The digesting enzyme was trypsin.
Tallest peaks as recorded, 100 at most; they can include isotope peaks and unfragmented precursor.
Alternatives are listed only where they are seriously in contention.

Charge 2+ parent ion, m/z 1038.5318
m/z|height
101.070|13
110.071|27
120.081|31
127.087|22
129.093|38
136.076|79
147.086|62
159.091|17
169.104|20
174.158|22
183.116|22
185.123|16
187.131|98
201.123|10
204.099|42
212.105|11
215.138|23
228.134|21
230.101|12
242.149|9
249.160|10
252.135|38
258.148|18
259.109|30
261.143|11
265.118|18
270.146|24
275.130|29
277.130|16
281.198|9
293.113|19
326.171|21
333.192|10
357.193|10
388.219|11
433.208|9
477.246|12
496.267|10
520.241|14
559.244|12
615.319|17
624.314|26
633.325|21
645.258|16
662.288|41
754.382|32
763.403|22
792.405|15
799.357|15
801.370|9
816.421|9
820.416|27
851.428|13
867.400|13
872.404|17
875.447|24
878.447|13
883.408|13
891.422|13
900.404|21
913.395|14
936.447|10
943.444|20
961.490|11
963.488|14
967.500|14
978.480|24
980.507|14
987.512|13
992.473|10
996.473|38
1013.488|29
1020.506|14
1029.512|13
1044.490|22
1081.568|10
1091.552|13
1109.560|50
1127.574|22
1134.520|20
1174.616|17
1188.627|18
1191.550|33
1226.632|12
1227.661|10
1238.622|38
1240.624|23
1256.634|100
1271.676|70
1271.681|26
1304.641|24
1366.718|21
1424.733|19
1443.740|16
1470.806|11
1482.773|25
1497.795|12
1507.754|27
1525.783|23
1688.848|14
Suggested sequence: EYLNLPEHIFPATYLAGQ
Certainty: 99%
Modifications: none; Bond coverage: 11 of 17; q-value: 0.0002; Measured neutral mass: 2075.049 Da; Order not shown by the fragments: E1-Y2, L3-N4, P6-H8, P11-A12, G17-Q18
Assigned peaks: y2 +GQ at 204.10 | y3 +A at 275.13 | y4 +L at 388.22 | y8 at 820.42 | y9 +F at 967.50 | y13 at 1443.74 | b2 +EY at 293.11 | b4 +LN at 520.24 | b5 +L at 633.33 | b8 +PEH at 996.47 | b9 +I at 1109.56 | b10 +F at 1256.63 | b12 +PA at 1424.73 | b13 +T at 1525.78 | b13++ at 763.40 | b14 +Y at 1688.85 | b5-H2O at 615.32 | b8-H2O at 978.48 | b9-H2O at 1091.55 | b10-H2O at 1238.62 | b13-H2O at 1507.75 | b13-H2O++ at 754.38 | a2 at 265.12 | a9 at 1081.57 | precursor-H2O++ at 1029.51 | int LAG at 242.15 | int PAT-H2O at 252.14 | int PAT at 270.15 | int PATY at 433.21 | int LPEH at 477.25 | int PEHIF at 624.31 | imm. Q at 101.07 | imm. H at 110.07 | imm. F at 120.08 | imm. Y at 136.08